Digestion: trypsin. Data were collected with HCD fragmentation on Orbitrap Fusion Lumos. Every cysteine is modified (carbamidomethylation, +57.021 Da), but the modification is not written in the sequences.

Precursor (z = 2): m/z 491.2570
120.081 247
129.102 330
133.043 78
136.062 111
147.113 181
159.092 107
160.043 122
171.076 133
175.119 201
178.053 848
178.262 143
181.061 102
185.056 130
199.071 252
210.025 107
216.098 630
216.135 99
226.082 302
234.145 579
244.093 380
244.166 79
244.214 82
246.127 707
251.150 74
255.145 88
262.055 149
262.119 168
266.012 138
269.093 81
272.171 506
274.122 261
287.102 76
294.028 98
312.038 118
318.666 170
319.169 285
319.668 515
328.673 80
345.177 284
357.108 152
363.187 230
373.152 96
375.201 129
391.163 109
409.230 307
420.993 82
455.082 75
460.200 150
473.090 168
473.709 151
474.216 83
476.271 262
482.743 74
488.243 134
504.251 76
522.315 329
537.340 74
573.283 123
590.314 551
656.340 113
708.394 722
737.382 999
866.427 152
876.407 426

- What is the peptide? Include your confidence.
  1) CLWIHPR (0.99)

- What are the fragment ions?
  133.043 is a1 | 159.092 is immonium W | 175.119 is y1 | 246.127 is a2 | 255.145 is y2-NH3 | 272.171 is y2 | 274.122 is b2 | 409.230 is y3 | 460.200 is b3 | 482.743 is precursor-NH3 2+ | 522.315 is y4 | 573.283 is b4 | 708.394 is y5
Another precursor seems to contribute: NEFNLESK [z=2] - 147.113 is y1 | 234.145 is y2 | 244.093 is b2 | 363.187 is y3 | 391.163 is b3 | 476.271 is y4 | 590.314 is y5 | 737.382 is y6 | 866.427 is y7